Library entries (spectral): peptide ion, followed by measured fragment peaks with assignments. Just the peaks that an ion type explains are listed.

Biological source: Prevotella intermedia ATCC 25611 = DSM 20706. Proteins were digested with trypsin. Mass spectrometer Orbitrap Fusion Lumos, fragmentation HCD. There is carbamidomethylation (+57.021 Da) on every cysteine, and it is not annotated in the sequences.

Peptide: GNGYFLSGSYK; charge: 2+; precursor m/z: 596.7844
```text
* 86.096 (12) "immonium L/I"
* 120.080 (16) "immonium F"
* 129.102 (10) "y(1)-H2O"
* 130.086 (5) "y(1)-NH3"
* 136.075 (34) "immonium Y"
* 147.112 (12) "y(1)"
* 155.045 (11) "b(2)-NH3"
* 172.071 (24) "b(2)"
* 193.097 (9) "internal-GY-CO"
* 211.082 (8) "b(3)-H2O"
* 212.066 (5) "b(3)-NH3"
* 221.092 (4) "internal-GY"
* 229.093 (15) "b(3)"
* 310.176 (11) "y(2)"
* 311.139 (4) "internal-YF"
* 375.129 (10) "b(4)-NH3"
* 397.208 (9) "y(3)"
* 454.229 (20) "y(4)"
* 522.197 (5) "b(5)-NH3"
* 523.251 (6) "y(5)-H2O"
* 541.261 (61) "y(5)"
* 587.780 (4) "parent-H2O^2"
* 636.334 (4) "y(6)-H2O"
* 654.345 (62) "y(6)"
* 783.406 (5) "y(7)-H2O"
* 801.413 (100) "y(7)"
* 964.477 (18) "y(8)"
* 1021.497 (27) "y(9)"
```
How sure: secure, 99%

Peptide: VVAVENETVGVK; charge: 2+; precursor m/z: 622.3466
```text
* 129.102 (49) "y(1)-H2O"
* 130.086 (19) "y(1)-NH3"
* 143.118 (16) "internal-VA-CO"
* 147.112 (27) "y(1)"
* 171.112 (16) "internal-VA"
* 171.149 (100) "a(2)"
* 199.144 (71) "b(2)"
* 201.123 (5) "internal-TV"
* 231.097 (5) "internal-ET"
* 244.093 (7) "internal-EN"
* 270.181 (42) "b(3)"
* 303.202 (17) "y(3)"
* 402.270 (14) "y(4)"
* 503.320 (12) "y(5)"
* 614.356 (8) "y(6)-H2O"
* 746.404 (22) "y(7)"
* 858.420 (7) "y(8)-NH3"
* 875.444 (53) "y(8)"
* 974.514 (20) "y(9)"
* 975.516 (25) "y(9) 13C"
* 1045.550 (81) "y(10)"
* 1046.553 (88) "y(10) 13C"
```
How sure: secure, 99%

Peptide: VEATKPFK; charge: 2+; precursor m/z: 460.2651
```text
* 84.044 (3) "immonium E-H2O"
* 84.080 (15) "immonium K-NH3"
* 102.055 (11) "immonium E"
* 120.080 (3) "immonium F"
* 129.102 (64) "y(1)-H2O"
* 130.086 (13) "y(1)-NH3"
* 147.112 (22) "y(1)"
* 173.092 (8) "internal-AT"
* 201.086 (6) "internal-EA"
* 201.123 (100) "a(2)"
* 217.133 (6) "internal-PF-CO"
* 229.118 (61) "b(2)"
* 230.149 (11) "internal-TK"
* 245.128 (13) "internal-PF"
* 272.160 (3) "a(3)"
* 294.181 (6) "y(2)"
* 300.155 (4) "b(3)"
* 301.186 (3) "internal-ATK"
* 346.209 (10) "y(6)^2"
* 373.223 (11) "y(3)-H2O"
* 391.233 (97) "y(3)"
* 401.202 (3) "b(4)"
* 401.726 (30) "y(7)-H2O^2"
* 410.731 (15) "y(7)^2"
* 501.315 (3) "y(4)-H2O"
* 519.328 (11) "y(4)"
* 620.375 (23) "y(5)"
* 673.399 (10) "y(6)-H2O"
* 691.411 (100) "y(6)"
* 802.441 (12) "y(7)-H2O"
* 820.453 (61) "y(7)"
```
How sure: secure, 99%